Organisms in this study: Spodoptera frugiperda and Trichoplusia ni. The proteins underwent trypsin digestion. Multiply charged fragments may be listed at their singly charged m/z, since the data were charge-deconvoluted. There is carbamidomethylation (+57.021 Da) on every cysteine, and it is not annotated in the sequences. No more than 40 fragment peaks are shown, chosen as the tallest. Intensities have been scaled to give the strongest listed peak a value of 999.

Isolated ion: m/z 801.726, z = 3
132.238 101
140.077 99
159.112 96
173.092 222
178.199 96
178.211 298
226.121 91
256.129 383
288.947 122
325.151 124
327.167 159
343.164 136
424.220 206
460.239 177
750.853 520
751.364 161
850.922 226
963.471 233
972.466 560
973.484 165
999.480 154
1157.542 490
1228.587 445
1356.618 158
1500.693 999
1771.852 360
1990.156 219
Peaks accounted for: 173.092: b2, 256.129: b3-H2O, 343.164: b4-H2O, 460.239: b5, 750.853: y14++, 850.922: y16++, 963.471: y19-H2O++, 972.466: y19++, 999.480: y8, 1157.542: y10, 1228.587: y11, 1356.618: y12, 1500.693: y14, 1771.852: y17
Top hit: ATTSVATATVGSQASAHEIEEQSK (prob. 0.90)
Mods: none
Monoisotopic mass: 2402.1561 Da
Matched intensity: 72%
Protein: Protein piccolo-like (LOC113493897, A0A7E5VHF1)
Organism: Trichoplusia ni
Measured neutral mass: 2402.156 Da
Stretches of unproven order: A1-T2, T3-V5, A6-T7, T9-V10, G11-S12, S15-A16, H17-K24